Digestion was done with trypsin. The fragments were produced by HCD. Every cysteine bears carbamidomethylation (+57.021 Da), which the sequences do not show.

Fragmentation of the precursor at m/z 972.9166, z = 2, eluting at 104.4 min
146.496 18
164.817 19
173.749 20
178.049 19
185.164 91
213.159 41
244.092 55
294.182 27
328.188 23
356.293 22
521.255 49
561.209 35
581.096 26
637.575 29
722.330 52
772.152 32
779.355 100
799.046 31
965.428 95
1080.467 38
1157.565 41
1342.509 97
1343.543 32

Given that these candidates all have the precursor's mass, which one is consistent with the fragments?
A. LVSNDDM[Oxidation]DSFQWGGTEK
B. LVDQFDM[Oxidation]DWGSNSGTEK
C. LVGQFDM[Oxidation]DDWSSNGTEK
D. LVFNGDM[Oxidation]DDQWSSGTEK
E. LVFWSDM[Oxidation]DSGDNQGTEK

The answer is B, LVDQFDM[Oxidation]DWGSNSGTEK. The number of matched b and y ions is 1 for A, 8 for B, 2 for C, 2 for D and 1 for E.

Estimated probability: 0.99
Fragment assignments: 185.164 a2; 213.159 b2; 244.092 int. DQ; 328.188 b3; 521.255 y5; 722.330 y7; 779.355 y8; 965.428 y9; 1080.467 y10; 1342.509 y12